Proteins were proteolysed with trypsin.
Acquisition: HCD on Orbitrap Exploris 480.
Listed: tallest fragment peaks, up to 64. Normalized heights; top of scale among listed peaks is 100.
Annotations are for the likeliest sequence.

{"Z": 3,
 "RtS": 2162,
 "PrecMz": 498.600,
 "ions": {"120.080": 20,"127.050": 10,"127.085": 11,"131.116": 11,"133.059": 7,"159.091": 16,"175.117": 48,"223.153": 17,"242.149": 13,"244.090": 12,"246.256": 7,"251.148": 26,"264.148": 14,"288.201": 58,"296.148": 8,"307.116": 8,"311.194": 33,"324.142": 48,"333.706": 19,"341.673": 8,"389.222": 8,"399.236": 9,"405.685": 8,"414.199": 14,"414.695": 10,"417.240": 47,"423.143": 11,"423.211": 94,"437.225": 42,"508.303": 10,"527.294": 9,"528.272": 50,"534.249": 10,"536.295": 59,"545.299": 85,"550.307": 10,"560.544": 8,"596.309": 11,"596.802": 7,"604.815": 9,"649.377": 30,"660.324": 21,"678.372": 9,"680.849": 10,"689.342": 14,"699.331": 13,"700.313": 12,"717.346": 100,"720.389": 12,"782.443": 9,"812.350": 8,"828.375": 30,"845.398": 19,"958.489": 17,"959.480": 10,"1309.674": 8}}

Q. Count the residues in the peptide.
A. Its length is 12 residues.

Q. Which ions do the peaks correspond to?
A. 159.091 (immonium W) | 175.117 (y1) | 223.153 (int HI-CO) | 242.149 (int LQ) | 244.090 (int DQ) | 251.148 (int HI) | 264.148 (y4-H2O 2+) | 288.201 (y2) | 296.148 (int WH-CO) | 324.142 (int WH) | 389.222 (b6 2+) | 399.236 (y3-H2O) | 414.199 (y7-H2O 2+) | 414.695 (y7-NH3 2+) | 417.240 (y3) | 423.211 (b3) | 437.225 (int WHI) | 508.303 (a4) | 527.294 (y4-H2O) | 528.272 (y4-NH3) | 536.295 (b4) | 545.299 (y4) | 550.307 (int WHIL) | 596.309 (y10-NH3 2+) | 604.815 (y10 2+) | 649.377 (b5) | 660.324 (y5) | 689.342 (y11-NH3 2+) | 699.331 (y6-H2O) | 700.313 (y6-NH3) | 717.346 (y6) | 828.375 (y7-NH3) | 845.398 (y7) | 958.489 (y8)

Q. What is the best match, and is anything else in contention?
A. VWHILQGDQELR
How sure: 0.99
Could also be: nothing close

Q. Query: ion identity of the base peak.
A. m/z 717.346 = y6; the last 6 residues (GDQELR), charge 1+.

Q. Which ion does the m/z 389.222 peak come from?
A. m/z 389.222, ion b6 2+, the first 6 residues (VWHILQ), charge 2+.

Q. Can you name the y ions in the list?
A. y1, y2, y3, y4, y5, y6, y7, y8 and y10.

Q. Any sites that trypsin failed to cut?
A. Zero.